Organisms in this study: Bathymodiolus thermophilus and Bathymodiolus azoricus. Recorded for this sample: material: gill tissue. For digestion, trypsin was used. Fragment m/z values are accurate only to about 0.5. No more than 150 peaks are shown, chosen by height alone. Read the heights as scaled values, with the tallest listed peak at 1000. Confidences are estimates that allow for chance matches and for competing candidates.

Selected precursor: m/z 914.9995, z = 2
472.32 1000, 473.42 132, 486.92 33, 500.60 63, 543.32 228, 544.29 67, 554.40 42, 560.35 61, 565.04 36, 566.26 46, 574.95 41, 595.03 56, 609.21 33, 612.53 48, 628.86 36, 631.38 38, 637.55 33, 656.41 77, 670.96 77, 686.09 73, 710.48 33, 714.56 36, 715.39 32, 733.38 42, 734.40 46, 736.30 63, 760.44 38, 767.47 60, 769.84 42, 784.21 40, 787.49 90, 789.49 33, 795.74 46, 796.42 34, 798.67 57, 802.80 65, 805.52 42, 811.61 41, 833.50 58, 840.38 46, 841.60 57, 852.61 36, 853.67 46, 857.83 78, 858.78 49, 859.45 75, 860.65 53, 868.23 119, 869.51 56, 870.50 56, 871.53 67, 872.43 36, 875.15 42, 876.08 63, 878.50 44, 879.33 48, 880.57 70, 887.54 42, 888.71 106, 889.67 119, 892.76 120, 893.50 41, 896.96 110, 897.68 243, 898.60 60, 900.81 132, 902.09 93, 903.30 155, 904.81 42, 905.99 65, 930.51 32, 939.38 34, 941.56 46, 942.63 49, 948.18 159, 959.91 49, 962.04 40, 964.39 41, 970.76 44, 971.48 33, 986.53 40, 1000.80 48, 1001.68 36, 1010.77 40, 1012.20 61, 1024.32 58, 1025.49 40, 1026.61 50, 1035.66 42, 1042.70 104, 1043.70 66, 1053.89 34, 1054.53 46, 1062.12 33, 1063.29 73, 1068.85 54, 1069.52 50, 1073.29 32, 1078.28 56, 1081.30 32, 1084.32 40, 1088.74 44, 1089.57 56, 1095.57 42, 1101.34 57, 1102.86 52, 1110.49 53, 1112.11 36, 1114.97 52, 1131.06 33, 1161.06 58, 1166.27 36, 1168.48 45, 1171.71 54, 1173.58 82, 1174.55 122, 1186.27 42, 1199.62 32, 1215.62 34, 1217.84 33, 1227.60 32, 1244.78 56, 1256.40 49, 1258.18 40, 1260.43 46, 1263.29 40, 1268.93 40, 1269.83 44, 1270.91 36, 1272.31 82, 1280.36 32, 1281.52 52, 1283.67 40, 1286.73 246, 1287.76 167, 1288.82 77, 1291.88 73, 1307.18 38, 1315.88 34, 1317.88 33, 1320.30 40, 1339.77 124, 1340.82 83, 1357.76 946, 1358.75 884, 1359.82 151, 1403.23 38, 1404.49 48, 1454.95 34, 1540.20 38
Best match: DQAISIVMALMLAPVEK (prob. 99%)
Modified residues: none; Bonds covered: 4 of 16; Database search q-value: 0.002; Neutral mass: 1827.984 Da
Peak labels: 472.32 -> y4 | 543.32 -> y5 | 656.41 -> y6 | 787.49 -> y7 | 1042.70 -> b10 | 1173.58 -> b11 | 1286.73 -> b12 | 1357.76 -> b13 | 710.48 -> b7-NH3 | 1339.77 -> b13-H2O | 473.42 -> y4 isotope | 544.29 -> y5 isotope | 1043.70 -> b10 isotope | 1287.76 -> b12 isotope | 1340.82 -> b13-H2O isotope | 1358.75 -> b13 isotope